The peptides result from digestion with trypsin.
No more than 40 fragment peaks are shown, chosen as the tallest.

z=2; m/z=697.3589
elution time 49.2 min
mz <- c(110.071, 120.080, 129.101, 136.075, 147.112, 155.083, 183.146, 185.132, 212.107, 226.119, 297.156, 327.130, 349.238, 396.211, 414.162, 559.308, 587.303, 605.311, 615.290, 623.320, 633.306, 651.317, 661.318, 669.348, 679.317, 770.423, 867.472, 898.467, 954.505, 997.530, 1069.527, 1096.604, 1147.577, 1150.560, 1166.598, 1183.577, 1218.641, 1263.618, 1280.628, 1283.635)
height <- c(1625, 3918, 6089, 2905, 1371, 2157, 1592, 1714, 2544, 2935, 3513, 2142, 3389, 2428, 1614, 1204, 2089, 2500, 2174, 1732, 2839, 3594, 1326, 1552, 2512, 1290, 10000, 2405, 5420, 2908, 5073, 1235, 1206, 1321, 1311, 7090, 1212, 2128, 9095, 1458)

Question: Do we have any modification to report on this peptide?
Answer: No, none.

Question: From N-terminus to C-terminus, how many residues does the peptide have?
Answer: The peptide has 12 residues.

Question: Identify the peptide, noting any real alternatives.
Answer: IPNDSPTFSIFR (confidence 0.99)

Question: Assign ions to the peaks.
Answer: 120.080 imm(F), 183.146 a2, 327.130 int(PND), 414.162 int(PNDS), 770.423 y6, 867.472 y7, 954.505 y8, 1069.527 y9, 1183.577 y10, 1280.628 y11

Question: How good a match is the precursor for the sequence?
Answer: The calculated m/z comes out at 697.3592, for an error of -0.4 ppm.